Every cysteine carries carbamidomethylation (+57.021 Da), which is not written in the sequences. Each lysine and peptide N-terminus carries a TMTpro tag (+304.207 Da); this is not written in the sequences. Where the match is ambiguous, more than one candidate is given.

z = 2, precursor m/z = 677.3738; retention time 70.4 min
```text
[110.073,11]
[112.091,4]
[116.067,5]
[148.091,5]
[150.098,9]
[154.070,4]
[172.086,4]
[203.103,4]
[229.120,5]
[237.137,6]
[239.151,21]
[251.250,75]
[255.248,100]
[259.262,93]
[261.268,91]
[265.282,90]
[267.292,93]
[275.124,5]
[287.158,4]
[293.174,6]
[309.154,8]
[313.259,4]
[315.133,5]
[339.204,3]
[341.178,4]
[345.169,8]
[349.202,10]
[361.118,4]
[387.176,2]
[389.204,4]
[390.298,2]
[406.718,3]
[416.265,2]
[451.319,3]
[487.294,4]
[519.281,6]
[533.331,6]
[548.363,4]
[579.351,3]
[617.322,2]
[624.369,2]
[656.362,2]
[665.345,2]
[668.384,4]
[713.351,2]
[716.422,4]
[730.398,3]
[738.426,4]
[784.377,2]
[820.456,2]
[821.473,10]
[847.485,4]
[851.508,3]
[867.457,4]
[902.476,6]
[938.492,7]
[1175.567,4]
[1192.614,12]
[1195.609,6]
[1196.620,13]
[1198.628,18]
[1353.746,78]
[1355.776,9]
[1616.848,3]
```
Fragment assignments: 1353.746 = precursor | 938.492 = b6 | 902.476 = y8 | 867.457 = b5 | 668.384 = precursor-18^2+ | 487.294 = y4 | 730.398 = y6 | 624.369 = b3 | 416.265 = y3 | 713.351 = y6-17
Assignment: FATNEAIQR
Probability correct: 0.90
Modifications: only the fixed ones | Theoretical neutral mass: 1352.7373 Da | Precursor mass error: -3.1 ppm | Matched intensity: 12% | Observed mass: 1352.733 Da

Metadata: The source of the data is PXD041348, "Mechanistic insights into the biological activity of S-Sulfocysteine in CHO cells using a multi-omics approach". The sample analysed here came from Cricetulus griseus. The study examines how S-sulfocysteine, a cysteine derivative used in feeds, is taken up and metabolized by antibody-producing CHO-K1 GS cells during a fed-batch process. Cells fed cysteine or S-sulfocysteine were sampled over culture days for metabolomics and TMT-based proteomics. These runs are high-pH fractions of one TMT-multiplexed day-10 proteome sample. Experimental condition: run type: fraction series; strain: CHO-K1 GS; material: cells; extract: tryptic peptides, high pH reversed-phase fraction; fraction: fraction 2. Proteolysis: trypsin. Spectrometer: timsTOF Pro.